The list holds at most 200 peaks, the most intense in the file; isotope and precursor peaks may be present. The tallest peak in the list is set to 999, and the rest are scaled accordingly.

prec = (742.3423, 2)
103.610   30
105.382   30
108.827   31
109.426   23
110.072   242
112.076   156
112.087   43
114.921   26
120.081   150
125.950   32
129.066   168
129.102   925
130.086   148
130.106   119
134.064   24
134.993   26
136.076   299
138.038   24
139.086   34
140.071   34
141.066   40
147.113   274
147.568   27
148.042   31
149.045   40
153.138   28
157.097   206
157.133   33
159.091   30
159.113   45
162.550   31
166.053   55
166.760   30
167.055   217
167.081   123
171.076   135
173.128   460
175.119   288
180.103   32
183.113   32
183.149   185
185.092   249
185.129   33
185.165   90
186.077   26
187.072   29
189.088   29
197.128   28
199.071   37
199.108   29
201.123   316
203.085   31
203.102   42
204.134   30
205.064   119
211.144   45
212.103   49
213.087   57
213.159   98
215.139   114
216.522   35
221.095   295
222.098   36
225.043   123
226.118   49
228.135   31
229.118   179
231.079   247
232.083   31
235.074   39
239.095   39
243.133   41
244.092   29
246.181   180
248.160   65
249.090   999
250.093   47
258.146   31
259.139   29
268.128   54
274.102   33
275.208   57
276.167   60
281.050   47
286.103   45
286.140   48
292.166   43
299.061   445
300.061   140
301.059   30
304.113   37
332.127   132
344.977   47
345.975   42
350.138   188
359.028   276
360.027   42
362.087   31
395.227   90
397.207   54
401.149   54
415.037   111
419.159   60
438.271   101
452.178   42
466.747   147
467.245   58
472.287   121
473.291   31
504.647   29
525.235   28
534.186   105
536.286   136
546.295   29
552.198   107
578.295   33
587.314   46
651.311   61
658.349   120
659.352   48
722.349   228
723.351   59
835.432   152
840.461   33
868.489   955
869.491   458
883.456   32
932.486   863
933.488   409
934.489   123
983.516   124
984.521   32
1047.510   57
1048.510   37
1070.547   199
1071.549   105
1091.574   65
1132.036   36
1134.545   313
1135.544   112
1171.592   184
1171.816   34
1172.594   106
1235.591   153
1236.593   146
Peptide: M[+15.9949]TTSDPIADM[+15.9949]LTR 0.99
Elemental formula: C59H102N16O24S2; Precursor error: +0.4 ppm; Matched intensity: 50%; Bond coverage: 10 of 12; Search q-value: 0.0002; From protein: Small ribosomal subunit protein uS8 (rpsH, C7GCZ1); Protein positions: 1-13; Organism: Roseburia intestinalis; Measured neutral mass: 1482.670 Da
Fragment annotation:
ion	m/z
b2	249.090
y8-CH4SO	868.489
y8	932.486
y8-CH4SO isotope	869.491
y8 isotope	933.488
y10	1134.545
a2	221.095
y1	175.119
b2-CH4SO	185.092
b2-H2O	231.079
y6	722.349
y10-CH4SO	1070.547
b3	350.138
y11-CH4SO	1171.592
y11	1235.591
y7	835.432
y8++	466.747
y11 isotope	1236.593
y4	536.286
b3-H2O	332.127
y9-CH4SO	983.516
y8 2nd isotope	934.489
y4-CH4SO	472.287
y6-CH4SO	658.349
y10 isotope	1135.544
b5	552.198
y11-CH4SO isotope	1172.594
b5-H2O	534.186
y10-CH4SO isotope	1071.549
y5	651.311
y2	276.167
b4-H2O	419.159
y6 isotope	723.351
y8++ isotope	467.245
y9	1047.510
int(DPIA)	397.207
b3-CH4SO	286.140
y6-CH4SO isotope	659.352
b2 isotope	250.093
y5-CH4SO	587.314
int(TSD-H2O)	286.103
Imm-R-NH3	112.087
y9 isotope	1048.510
int(TSD)	304.113
a2 isotope	222.098
y9-CH4SO isotope	984.521
b2-H2O isotope	232.083
y4-CH4SO isotope	473.291
y2-NH3	259.139

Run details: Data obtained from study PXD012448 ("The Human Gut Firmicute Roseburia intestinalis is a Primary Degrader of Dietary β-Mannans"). In terms of species, the sample is from Roseburia intestinalis L1-82. Experimental condition: strain: L1-82; genome: PRJNA30005; medium: YCFA with 0.5% acetylated galactoglucomannan; time: mid-exponential phase. Proteins were digested with trypsin. Instrument: Q Exactive, HCD.